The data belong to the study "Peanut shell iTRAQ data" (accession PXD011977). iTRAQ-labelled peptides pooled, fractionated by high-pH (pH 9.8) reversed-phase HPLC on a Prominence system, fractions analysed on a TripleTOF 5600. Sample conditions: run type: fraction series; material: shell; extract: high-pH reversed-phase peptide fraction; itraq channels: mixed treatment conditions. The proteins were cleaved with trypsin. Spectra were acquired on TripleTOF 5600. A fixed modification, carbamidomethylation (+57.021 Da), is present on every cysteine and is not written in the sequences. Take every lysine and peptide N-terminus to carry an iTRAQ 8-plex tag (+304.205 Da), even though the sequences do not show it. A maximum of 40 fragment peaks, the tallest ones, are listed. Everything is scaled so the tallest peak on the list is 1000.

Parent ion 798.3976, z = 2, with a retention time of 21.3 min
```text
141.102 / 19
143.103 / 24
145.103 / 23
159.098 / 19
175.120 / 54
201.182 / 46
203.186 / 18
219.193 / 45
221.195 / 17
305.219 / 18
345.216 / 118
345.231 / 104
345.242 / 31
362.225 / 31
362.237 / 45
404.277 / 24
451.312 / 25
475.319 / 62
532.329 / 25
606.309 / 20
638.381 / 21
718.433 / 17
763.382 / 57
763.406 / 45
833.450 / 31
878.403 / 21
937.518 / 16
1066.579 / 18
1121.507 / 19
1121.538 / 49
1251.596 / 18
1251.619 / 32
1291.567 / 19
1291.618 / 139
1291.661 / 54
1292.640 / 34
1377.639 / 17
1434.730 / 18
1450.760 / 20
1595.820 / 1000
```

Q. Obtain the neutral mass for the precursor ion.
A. First m/z − 1.00728, then × 2: 1594.781 Da.

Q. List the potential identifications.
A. GLGWDTTTDGLR (confident)

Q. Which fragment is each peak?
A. [(175.12, "y_1"), (305.22, "tag ion"), (345.23, "y_3"), (362.24, "b_1"), (475.32, "b_2"), (532.33, "b_3"), (718.43, "b_4"), (763.41, "y_7"), (833.45, "b_5"), (878.40, "y_8"), (1121.51, "y_10"), (1251.62, "b_9")]